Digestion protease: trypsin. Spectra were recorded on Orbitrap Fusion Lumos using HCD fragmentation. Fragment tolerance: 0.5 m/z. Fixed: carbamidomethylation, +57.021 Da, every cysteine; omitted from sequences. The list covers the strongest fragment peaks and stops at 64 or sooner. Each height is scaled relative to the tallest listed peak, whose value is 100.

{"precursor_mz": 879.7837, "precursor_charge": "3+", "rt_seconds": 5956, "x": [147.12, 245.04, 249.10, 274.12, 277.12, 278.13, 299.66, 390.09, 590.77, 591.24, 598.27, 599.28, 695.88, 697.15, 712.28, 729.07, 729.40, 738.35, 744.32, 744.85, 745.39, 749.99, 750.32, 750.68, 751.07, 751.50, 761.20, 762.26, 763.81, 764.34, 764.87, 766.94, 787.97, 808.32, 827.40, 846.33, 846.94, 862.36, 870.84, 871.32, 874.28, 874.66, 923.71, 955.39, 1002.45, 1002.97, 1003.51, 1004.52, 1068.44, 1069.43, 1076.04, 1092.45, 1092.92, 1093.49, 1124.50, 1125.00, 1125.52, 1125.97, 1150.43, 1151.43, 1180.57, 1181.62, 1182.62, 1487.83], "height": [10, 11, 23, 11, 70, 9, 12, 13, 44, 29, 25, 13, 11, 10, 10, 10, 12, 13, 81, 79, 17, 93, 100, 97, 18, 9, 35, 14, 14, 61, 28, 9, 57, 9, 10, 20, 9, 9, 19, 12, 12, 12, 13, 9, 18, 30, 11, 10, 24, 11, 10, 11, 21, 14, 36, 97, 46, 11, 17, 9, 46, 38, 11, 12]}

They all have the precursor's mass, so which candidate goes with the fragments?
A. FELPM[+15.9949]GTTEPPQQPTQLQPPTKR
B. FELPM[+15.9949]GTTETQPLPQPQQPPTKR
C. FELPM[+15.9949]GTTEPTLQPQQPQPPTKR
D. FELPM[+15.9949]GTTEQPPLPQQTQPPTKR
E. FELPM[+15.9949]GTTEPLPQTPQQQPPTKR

FELPM[+15.9949]GTTEQPPLPQQTQPPTKR, candidate D.

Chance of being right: 0.99
Ions assigned: a2 = 249.10 | b2 = 277.12 | y5++ = 299.66 | b3 = 390.09 | y10++ = 590.77 | y5 = 598.27 | y12++ = 695.88 | b13++ = 729.40 | y13++ = 744.32 | y20+++ = 750.32 | y21+++ = 787.97 | y14++ = 808.32 | y7 = 827.40 | y16++ = 923.71 | y8 = 955.39 | y18++ = 1002.97 | y19++ = 1076.04 | y20++ = 1125.00 | b10 = 1150.43 | b10 M+1 = 1151.43 | y10 = 1180.57 | y10 M+1 = 1181.62 | y13 = 1487.83